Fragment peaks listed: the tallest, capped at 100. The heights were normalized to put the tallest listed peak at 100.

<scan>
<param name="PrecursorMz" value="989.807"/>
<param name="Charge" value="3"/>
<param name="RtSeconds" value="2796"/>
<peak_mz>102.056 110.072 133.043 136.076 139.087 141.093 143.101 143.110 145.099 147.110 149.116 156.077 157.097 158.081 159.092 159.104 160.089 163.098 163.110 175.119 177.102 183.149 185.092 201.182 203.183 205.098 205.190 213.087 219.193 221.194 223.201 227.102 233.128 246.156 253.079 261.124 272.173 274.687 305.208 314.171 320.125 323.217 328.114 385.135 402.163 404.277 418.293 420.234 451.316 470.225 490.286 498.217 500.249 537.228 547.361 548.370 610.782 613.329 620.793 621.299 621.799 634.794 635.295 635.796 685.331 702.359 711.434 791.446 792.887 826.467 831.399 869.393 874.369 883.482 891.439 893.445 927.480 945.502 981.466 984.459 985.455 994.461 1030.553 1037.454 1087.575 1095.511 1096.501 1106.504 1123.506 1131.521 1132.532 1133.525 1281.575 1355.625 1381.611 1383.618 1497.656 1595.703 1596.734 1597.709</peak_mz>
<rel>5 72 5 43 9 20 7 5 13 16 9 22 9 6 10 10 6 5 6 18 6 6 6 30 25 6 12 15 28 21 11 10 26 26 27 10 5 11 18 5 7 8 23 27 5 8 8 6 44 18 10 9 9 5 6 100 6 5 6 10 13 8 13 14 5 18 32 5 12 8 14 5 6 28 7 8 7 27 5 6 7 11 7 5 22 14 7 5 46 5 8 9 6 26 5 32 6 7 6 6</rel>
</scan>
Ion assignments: 451.316 -> y1+, 548.370 -> y2+, 274.687 -> y2++, 711.434 -> y3+, 826.467 -> y4+, 883.482 -> y5+, 1030.553 -> y6+, 1087.575 -> y7+, 792.887 -> y12++, 1133.525 -> y17++, 702.359 -> b6+, 831.399 -> b7+, 994.461 -> b8+, 1123.506 -> b9+, 610.782 -> b10++, 1383.618 -> b11+, 1595.703 -> b13+, 685.331 -> b6-NH3+, 1095.511 -> a9+, 1355.625 -> a11+, 320.125 -> int(FGD), 328.114 -> int(PDD), 385.135 -> int(PDDG), 498.217 -> int(PDDGL), 102.056 -> immonium E, 136.076 -> immonium Y
Top candidate: YGLRPDEYEPYPDDGLGFGDYPK[+304.2054], almost certain
PTMs: an iTRAQ 8-plex tag on K23
Formula: C130[13C]7H191N30[15N]O43
Intensity explained: 40%
Backbone bonds with an ion: 14 of 22
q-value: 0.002
From protein: NADH dehydrogenase (C7M84_021352, A0A423U8Q2)
Location: 55-77
Species: Penaeus vannamei
Order not shown by the fragments: Y1-D6, P12-D13, D14-L16

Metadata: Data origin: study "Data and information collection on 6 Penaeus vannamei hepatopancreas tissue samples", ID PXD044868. The sample under study is from Penaeus vannamei. Sample conditions: material: hepatopancreas; treatment: white spot syndrome virus infection; time: 12 h post infection. The proteins were cleaved with trypsin. Analysis was carried out on Q Exactive HF.